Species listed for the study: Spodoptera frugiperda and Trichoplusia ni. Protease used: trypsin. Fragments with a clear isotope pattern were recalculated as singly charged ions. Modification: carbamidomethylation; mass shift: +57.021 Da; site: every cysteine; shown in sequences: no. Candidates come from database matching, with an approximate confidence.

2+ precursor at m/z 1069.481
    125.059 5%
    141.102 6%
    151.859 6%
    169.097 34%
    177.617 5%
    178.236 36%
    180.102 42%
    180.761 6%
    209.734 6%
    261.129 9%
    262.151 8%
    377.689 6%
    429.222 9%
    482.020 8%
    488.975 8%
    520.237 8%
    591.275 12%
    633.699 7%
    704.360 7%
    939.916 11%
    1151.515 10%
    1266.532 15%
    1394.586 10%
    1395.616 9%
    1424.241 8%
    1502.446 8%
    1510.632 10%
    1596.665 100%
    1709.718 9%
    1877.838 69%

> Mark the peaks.
PA-CO internal at 141.102, PA internal at 169.097, b2 at 261.129, y2 at 262.151, b4 at 429.222, y4 at 520.237, y5 at 591.275, y6 at 704.360, y10 at 1151.515, y11 at 1266.532, y12 at 1394.586, y14 at 1596.665, y15 at 1709.718, y17 at 1877.838

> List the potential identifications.
LM[Oxidation]PAISDQDMNAMLAEESR
Probability: 99%

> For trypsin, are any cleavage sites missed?
Zero missed sites.

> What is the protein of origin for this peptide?
SFRICE_024302 (SFRICE_024302, A0A2H1WP45, Spodoptera frugiperda), residues 1892 to 1910 (other genes whose proteins hold it: 2).

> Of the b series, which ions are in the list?
b2 and b4.